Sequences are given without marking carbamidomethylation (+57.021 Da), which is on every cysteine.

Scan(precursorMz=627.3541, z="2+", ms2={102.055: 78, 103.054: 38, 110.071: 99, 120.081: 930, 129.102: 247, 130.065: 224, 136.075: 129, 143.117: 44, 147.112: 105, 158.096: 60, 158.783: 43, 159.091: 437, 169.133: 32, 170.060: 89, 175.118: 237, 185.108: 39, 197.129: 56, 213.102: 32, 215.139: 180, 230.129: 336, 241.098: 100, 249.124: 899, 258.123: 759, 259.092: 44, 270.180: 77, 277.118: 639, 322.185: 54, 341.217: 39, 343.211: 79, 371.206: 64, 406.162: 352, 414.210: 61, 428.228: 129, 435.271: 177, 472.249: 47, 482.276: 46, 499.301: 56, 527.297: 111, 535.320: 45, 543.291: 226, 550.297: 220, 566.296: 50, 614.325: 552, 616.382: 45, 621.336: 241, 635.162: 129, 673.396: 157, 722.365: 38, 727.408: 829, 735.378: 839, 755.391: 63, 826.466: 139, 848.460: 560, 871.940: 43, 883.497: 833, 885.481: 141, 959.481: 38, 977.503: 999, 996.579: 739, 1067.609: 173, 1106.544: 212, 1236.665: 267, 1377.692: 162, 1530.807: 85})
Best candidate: WALGVIAAEAPR 99%
Mass error: +0.7 ppm
Backbone bonds with an ion: 10 of 11
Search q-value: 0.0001
Neutral mass: 1252.694 Da
Stretches of unproven order: A10-P11
Peak annotations: 102.055 immonium E | 159.091 immonium W | 175.118 y1 | 230.129 a2 | 258.123 b2 | 270.180 internal LGV | 341.217 internal ALGV | 343.211 y3 | 371.206 b3 | 428.228 b4 | 472.249 y4 | 499.301 a5 | 527.297 b5 | 543.291 y5 | 614.325 y6 | 727.408 y7 | 883.497 y9 | 996.579 y10 | 1067.609 y11

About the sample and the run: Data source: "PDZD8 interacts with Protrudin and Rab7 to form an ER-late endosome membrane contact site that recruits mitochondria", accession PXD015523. Source organism: Homo sapiens. Conditions of this sample: strain: HCT116; material: cells; treatment: DSP crosslinking; extract: immunoprecipitation, on-bead tryptic digest. Protein cleavage by trypsin. Instrument = Q Exactive Plus. Peaks come from MaxQuant's processed lists, in which most multiply charged fragments are given as 1+.